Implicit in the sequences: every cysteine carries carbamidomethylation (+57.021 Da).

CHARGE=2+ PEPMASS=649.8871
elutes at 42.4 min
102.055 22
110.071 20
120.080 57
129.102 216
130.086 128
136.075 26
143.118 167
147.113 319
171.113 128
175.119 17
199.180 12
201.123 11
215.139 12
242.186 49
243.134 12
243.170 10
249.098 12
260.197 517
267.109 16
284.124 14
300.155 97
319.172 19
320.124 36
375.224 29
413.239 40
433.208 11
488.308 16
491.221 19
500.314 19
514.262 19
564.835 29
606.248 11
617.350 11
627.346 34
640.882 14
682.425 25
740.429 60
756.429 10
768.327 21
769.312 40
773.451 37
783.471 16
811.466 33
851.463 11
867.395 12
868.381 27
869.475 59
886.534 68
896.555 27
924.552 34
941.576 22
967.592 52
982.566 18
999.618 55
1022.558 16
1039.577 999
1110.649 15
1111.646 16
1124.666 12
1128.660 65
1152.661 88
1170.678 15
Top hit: GLEIIRELDIK [0.99]
Modifications: none; Molecular formula: C58H103N15O18; Calculated mass: 1297.7606 Da; Intensity explained: 84%; Cleavages seen: 9 of 10; Protein's organism: Prevotella intermedia
Explained peaks: y1 = 147.11; y2 = 260.20; y3 = 375.22; y4 = 488.31; y5 = 617.35; y6 = 773.45; y7 = 886.53; y8 = 999.62; y8^2 = 500.31; y9 = 1128.66; y9^2 = 564.84; b2 = 171.11; b3 = 300.16; b4 = 413.24; b6 = 682.43; b7 = 811.47; b8 = 924.55; b9 = 1039.58; b10 = 1152.66; y1-18 = 129.10; y1-17 = 130.09; y2-18 = 242.19; y2-17 = 243.17; y6-17 = 756.43; y9-18 = 1110.65; b9-17 = 1022.56; a2 = 143.12; a7 = 783.47; a8 = 896.56; a10 = 1124.67; precursor-18^2 = 640.88; int. LE-28 = 215.14; int. LE = 243.13; int. RELD = 514.26; Imm-E = 102.06; y9-18 isotope = 1111.65

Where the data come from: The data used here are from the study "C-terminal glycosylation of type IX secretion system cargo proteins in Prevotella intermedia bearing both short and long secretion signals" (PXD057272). The sample was taken from Prevotella intermedia ATCC 25611 = DSM 20706. Recorded for this sample: strain: ATCC 25611; medium: brain-heart infusion and tryptic soy broth with hemin, vitamin K and cysteine; time: 24 h growth. Digestion enzyme: trypsin. Instrument for these spectra: Orbitrap Fusion Lumos.